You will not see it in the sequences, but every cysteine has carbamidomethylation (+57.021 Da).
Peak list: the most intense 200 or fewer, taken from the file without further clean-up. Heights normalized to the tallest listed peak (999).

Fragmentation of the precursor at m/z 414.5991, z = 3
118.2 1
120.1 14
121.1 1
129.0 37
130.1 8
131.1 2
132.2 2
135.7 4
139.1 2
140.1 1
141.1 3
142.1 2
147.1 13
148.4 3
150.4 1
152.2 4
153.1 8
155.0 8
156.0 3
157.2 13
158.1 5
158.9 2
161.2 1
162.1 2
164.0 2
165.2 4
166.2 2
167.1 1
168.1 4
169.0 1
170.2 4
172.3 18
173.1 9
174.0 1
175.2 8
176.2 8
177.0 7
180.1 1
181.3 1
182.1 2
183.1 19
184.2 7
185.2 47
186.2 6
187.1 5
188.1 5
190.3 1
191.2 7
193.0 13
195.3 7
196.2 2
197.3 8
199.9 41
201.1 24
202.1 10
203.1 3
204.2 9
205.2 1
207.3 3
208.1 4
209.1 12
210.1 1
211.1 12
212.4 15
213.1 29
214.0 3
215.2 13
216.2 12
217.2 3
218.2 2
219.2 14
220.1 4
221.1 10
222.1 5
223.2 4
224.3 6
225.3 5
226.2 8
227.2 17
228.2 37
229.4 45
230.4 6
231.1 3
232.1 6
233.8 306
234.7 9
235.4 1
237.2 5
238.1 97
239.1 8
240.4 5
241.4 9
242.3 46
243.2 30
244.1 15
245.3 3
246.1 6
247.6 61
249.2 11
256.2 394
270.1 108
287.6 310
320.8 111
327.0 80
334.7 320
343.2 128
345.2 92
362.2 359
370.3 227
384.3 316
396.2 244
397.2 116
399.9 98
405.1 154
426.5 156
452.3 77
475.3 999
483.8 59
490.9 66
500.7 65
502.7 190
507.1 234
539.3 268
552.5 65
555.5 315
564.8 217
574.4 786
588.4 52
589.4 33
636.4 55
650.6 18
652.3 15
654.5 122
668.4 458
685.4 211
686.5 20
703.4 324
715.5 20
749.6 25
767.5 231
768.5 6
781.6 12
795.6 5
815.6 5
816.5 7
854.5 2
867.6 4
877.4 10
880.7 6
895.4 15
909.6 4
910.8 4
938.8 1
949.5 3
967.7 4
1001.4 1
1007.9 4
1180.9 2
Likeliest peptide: IKALIEVLQSK
Reliability: 0.99
Other candidates: n/a
Modified residues: none
Formula: C57H104N14O16
Calculated monoisotopic mass: 1240.7755 Da
Error: -0.0 ppm
Matched intensity: 59%
Backbone bonds with an ion: 7 of 10
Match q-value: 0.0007
From protein: Lipoprotein (NWMN_0782, A0A0H3K6X5)
Protein positions: 245-255
Observed mass: 1240.775 Da
Residues the ladder does not order: A3-L4, Q9-K11
Explained peaks: 475.3 (y4), 574.4 (y5), 668.4 (b6), 362.2 (y3), 703.4 (y6), 334.7 (b6++), 384.3 (b7++), 287.6 (y5++), 539.3 (b10-H2O++ or b5), 767.5 (b7), 564.8 (y10++), 685.4 (y6-H2O), 426.5 (b4), 343.2 (y6-H2O++), 270.1 (b5++), 399.9 (y7-H2O++), 238.1 (y4++), 345.2 (y3-NH3), 500.7 (y9++), 242.3 (b2), 129.0 (y1-H2O), 749.6 (b7-H2O), 686.5 (y6-H2O isotope), 768.5 (b7 isotope)

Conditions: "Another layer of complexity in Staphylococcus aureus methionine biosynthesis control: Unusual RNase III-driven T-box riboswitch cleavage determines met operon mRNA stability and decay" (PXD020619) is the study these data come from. Derived from Staphylococcus aureus subsp. aureus str. Newman. The sample: strain: Newman; material: cells; medium: chemically defined medium without methionine; treatment: methionine addition after methionine deprivation; dose: 10 mM methionine. Cleavage enzyme: trypsin. MS2 resolution: low (0.5 m/z tolerance).